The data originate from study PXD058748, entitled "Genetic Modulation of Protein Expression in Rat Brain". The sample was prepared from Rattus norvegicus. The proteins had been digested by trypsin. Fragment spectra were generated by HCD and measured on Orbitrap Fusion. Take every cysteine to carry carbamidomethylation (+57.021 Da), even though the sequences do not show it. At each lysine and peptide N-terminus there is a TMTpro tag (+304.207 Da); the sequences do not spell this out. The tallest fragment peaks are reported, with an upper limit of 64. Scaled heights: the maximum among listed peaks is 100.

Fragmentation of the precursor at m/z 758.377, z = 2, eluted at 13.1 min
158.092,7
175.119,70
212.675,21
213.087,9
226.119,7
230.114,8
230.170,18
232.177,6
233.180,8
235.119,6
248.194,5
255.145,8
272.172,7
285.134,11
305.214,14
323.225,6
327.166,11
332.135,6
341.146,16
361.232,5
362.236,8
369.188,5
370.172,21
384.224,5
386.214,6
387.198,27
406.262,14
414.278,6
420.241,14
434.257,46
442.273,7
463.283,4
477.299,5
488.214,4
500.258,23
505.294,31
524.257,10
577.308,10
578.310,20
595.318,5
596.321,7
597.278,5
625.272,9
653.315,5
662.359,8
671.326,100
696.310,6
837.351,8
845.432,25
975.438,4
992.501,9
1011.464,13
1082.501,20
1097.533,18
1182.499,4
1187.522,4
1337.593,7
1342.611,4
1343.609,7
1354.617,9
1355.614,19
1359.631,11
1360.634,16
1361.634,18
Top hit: EAPQDFHPDR
Certainty: 99%
Mods: only the fixed ones
Backbone bonds with an ion: 6 of 9
Observed mass: 1514.739 Da
Annotation: 158.09 y1-NH3 | 175.12 y1 | 213.09 int. PD | 226.12 int. PQ | 235.12 int. HP | 285.13 int. FH | 305.21 whole tag | 341.15 int. PQD | 369.19 y3-H2O | 370.17 y3-NH3 | 387.20 y3 | 406.26 a1 | 434.26 b1 | 477.30 a2 | 488.21 int. PQDF | 505.29 b2 | 524.26 y4 | 625.27 int. PQDFH | 653.32 y5-H2O | 671.33 y5 | 845.43 b5 | 992.50 b6 | 1011.46 y8 | 1082.50 y9